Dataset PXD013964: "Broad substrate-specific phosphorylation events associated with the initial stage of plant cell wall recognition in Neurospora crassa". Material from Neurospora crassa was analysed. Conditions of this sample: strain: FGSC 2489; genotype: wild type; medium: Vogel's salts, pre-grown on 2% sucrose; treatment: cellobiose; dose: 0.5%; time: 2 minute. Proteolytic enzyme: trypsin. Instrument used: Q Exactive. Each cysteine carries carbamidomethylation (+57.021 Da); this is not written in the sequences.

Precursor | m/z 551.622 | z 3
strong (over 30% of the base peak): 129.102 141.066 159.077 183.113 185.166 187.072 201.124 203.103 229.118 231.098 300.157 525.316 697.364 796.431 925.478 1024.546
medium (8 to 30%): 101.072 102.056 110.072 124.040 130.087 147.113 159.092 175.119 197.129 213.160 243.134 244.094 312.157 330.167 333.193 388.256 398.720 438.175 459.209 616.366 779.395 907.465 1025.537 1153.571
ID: GELVTEVEVGDHAGIK - high, 99%
Modifications: none; Elemental formula: C71H117N19O26; Calculated monoisotopic mass: 1651.8417 Da; Explained intensity: 81%; Bond coverage: 9 of 15; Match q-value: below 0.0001; Protein: Alcohol dehydrogenase 1 (adh-1, Q9P6C8); Organism: Neurospora crassa
Ion assignments: {"102.056": "imm E", "110.072": "imm H", "129.102": "y1-H2O", "130.087": "y1-NH3", "147.113": "y1", "159.077": "a2", "183.113": "int(VT-H2O)", "185.166": "int(LV-CO)", "187.072": "b2", "201.124": "int(VT)", "203.103": "int(TE-CO)", "213.160": "int(LV)", "229.118": "int(EV)", "231.098": "int(TE)", "243.134": "int(EL)", "300.157": "b3", "312.157": "int(VTE-H2O)", "330.167": "int(VTE)", "388.256": "y4", "398.720": "y8 2+", "459.209": "int(TEVE)", "525.316": "y5", "697.364": "y7", "796.431": "y8", "907.465": "y9-H2O", "925.478": "y9", "1024.546": "y10"}